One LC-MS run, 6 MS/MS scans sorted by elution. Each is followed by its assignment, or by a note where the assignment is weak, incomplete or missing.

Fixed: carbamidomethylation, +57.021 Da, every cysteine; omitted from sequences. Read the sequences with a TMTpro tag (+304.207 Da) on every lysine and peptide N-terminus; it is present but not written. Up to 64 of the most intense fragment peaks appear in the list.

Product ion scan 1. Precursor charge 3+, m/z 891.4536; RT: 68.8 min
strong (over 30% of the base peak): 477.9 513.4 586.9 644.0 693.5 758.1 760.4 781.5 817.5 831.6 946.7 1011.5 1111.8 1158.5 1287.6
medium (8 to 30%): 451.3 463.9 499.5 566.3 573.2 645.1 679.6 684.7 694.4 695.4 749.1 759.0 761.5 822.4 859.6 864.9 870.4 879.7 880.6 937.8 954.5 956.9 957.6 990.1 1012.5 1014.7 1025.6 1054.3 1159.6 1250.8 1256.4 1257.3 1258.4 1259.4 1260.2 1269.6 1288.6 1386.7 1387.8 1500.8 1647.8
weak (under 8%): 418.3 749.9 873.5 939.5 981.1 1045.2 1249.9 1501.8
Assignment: ILNN[+0.9840]GHAFNVEFDDSQDK [highly likely]
Annotation: [(418.3, "b1"), (451.3, "y1"), (477.9, "b6++"), (513.4, "b7++ or b2-H2O"), (566.3, "y2"), (586.9, "b8++"), (644.0, "b9++"), (693.5, "b10++"), (694.4, "y3"), (695.4, "y3 iso1"), (749.1, "b11-H2O++"), (758.1, "b11++"), (760.4, "b4"), (761.5, "b4 iso1"), (781.5, "y4"), (817.5, "b5"), (822.4, "b12-H2O++"), (831.6, "b12++"), (946.7, "b14++"), (954.5, "b6"), (956.9, "y14++"), (981.1, "b15-H2O++"), (990.1, "b15++"), (1011.5, "y6"), (1012.5, "y6 iso1"), (1014.7, "y15++"), (1025.6, "b7"), (1045.2, "b16-H2O++"), (1054.3, "b16++"), (1111.8, "b17++"), (1158.5, "y7"), (1159.6, "y7 iso1"), (1269.6, "y8-H2O or b9-NH3"), (1287.6, "y8"), (1288.6, "y8 iso1"), (1386.7, "y9"), (1387.8, "y9 iso1"), (1500.8, "y10"), (1501.8, "y10 iso1"), (1647.8, "y11")]

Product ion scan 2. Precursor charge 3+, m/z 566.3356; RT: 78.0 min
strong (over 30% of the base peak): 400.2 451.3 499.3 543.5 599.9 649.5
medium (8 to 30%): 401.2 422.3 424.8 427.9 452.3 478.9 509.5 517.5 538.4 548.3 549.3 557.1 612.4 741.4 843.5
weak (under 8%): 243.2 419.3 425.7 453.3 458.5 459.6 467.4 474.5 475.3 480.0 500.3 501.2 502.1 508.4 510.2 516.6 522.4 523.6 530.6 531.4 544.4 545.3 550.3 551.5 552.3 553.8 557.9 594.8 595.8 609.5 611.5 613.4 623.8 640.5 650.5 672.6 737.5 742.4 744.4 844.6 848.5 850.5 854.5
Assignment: GIPDGVLELVPQR [almost certain]
Annotation: [(400.2, "y3"), (401.2, "y3 iso1"), (422.3, "b6++"), (427.9, "y7++"), (475.3, "b2"), (478.9, "b7++"), (499.3, "y4"), (500.3, "y4 iso1"), (543.5, "b8++"), (599.9, "b9++"), (612.4, "y5"), (613.4, "y5 iso1"), (649.5, "b10++"), (741.4, "y6"), (742.4, "y6 iso1"), (744.4, "b5"), (843.5, "b6"), (844.6, "b6 iso1"), (854.5, "y7")]

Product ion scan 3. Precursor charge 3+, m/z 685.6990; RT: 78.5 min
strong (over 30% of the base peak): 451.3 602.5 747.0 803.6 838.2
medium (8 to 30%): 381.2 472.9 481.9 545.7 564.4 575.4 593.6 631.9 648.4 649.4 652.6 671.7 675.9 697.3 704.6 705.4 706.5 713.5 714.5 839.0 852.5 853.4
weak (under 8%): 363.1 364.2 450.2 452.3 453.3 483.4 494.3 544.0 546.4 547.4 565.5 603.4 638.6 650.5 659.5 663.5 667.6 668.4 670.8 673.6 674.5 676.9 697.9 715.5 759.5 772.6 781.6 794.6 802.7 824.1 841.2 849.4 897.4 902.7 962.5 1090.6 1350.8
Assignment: LDDNSIQLFGPGIQPH [highly likely]
Annotation: [(364.2, "y3-NH3"), (381.2, "y3"), (481.9, "b6++"), (483.4, "y9++"), (494.3, "y4"), (593.6, "b8-H2O++"), (602.5, "b8++"), (648.4, "y6 or b3"), (675.9, "b9++"), (704.6, "y13++ or b10++"), (705.4, "y7"), (706.5, "y7 iso1"), (781.6, "b12++"), (838.2, "b13++"), (849.4, "b5"), (852.5, "y8"), (853.4, "y8 iso1"), (962.5, "b6"), (1090.6, "b7"), (1350.8, "b9")]

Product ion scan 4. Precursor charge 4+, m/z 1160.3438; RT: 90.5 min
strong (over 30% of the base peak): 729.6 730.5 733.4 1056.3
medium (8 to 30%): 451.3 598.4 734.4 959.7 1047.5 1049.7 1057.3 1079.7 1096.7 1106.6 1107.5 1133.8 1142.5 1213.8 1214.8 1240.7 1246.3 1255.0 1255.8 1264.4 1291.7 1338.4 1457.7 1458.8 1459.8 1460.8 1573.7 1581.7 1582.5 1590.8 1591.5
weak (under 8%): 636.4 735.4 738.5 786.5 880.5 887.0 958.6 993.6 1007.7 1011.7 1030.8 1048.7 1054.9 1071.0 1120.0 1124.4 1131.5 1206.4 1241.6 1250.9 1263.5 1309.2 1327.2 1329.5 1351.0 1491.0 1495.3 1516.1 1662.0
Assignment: ELSVPQGPGAGAESTGEIINN[+0.9840]TVPLENSIPGNCCSALFK selected as M+1 [about even]; or ELSVPQGPGAGAESTGEIINNTVPLENSIPGNCCSALFK selected as M+2 [less likely]; or ELSVPQGPGAGAESTGEIINNTVPLEN[+0.9840]SIPGNCCSALFK selected as M+1 [less likely]; or ELSVPQGPGAGAESTGEIIN[+0.9840]NTVPLENSIPGNCCSALFK selected as M+1 [less likely]
Either deamidation, or the instrument picked a heavier isotope.
Annotation, taking the likeliest candidate: [(451.3, "y1"), (598.4, "y2"), (729.6, "y10++"), (733.4, "b4"), (734.4, "b4 iso1"), (958.6, "b6"), (1007.7, "y15++"), (1011.7, "y6-H2O"), (1049.7, "b19++"), (1056.3, "y16++"), (1106.6, "b20++"), (1213.8, "y19++"), (1214.8, "b22++"), (1240.7, "b10"), (1241.6, "b10 iso1"), (1264.4, "b23++"), (1327.2, "y21++"), (1457.7, "y10"), (1491.0, "b27++"), (1590.8, "b29++"), (1662.0, "y28-H2O++")]

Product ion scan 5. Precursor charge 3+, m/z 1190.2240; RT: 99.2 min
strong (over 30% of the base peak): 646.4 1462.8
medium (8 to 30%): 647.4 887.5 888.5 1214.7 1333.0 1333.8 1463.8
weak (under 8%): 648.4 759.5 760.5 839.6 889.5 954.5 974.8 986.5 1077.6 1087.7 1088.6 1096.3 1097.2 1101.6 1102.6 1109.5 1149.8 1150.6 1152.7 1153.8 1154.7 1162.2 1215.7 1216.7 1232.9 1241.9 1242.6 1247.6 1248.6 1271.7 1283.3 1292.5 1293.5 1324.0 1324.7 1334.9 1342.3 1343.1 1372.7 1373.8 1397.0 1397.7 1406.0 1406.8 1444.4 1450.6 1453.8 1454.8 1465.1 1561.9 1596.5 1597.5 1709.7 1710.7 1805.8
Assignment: CLNFDFIGTSTDESSDDLCTVQIPTSWR [highly likely]
Annotation: [(646.4, "y5"), (647.4, "y5 iso1"), (759.5, "y6"), (760.5, "y6 iso1"), (887.5, "y7"), (888.5, "y7 iso1"), (1087.7, "y9"), (1088.6, "y9 iso1"), (1101.6, "b6"), (1102.6, "b6 iso1"), (1214.7, "b7"), (1215.7, "b7 iso1"), (1247.6, "y10"), (1248.6, "y10 iso1"), (1333.0, "b21-H2O++"), (1372.7, "b9"), (1373.8, "b9 iso1")]

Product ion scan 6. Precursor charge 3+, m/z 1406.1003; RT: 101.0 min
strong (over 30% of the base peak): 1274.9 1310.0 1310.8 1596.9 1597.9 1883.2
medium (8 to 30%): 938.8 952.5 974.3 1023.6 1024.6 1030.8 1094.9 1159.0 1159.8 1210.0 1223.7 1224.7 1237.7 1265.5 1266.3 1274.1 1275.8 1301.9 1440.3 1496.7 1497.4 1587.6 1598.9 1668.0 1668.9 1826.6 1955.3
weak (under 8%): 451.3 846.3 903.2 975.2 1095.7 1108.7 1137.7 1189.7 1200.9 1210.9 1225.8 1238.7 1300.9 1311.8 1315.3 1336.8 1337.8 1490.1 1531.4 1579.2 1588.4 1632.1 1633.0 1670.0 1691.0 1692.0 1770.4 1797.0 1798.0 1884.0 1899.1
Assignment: EEIKEPEN[+0.9840]INAALQETEAPYISIACDLIK selected as M+1 [about even]; or EEIKEPENINAALQETEAPYISIACDLIK selected as M+2 [less likely]; or EEIKEPENIN[+0.9840]AALQETEAPYISIACDLIK selected as M+1 [less likely]
Either deamidation, or the instrument picked a heavier isotope.
Annotation, taking the likeliest candidate: [(451.3, "y1"), (938.8, "b11++"), (952.5, "y5"), (1023.6, "y6"), (1024.6, "y6 iso1"), (1108.7, "b4"), (1159.8, "b15++"), (1210.0, "b16++"), (1223.7, "y8"), (1224.7, "y8 iso1"), (1237.7, "b5"), (1238.7, "b5 iso1"), (1274.9, "b17++"), (1310.0, "b18++"), (1336.8, "y9"), (1337.8, "y9 iso1"), (1440.3, "b20++"), (1490.1, "y24++"), (1496.7, "b21++"), (1531.4, "b22-H2O++"), (1596.9, "y11"), (1597.9, "y11 iso1"), (1668.0, "y12"), (1668.9, "y12 iso1"), (1692.0, "b9"), (1797.0, "y13"), (1798.0, "y13 iso1"), (1826.6, "b27++"), (1883.2, "b28++")]

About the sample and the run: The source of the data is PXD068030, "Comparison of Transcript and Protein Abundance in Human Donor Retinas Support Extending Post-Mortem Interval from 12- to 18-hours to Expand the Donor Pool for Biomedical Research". Sampled organism(s): Homo sapiens. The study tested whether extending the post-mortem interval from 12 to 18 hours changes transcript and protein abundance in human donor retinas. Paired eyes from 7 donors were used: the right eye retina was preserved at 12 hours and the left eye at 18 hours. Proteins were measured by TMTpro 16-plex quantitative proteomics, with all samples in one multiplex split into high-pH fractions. Recorded for this sample: material: retina (macular punch inferior to fovea); mixed in multiplex: post-mortem interval 12 h and 18 h, 7 donors; fraction: high pH fraction 27% acetonitrile. Proteolysis was carried out with trypsin. These are CID spectra acquired on Orbitrap Eclipse. Low-resolution MS/MS; allow 0.5 m/z on fragment masses.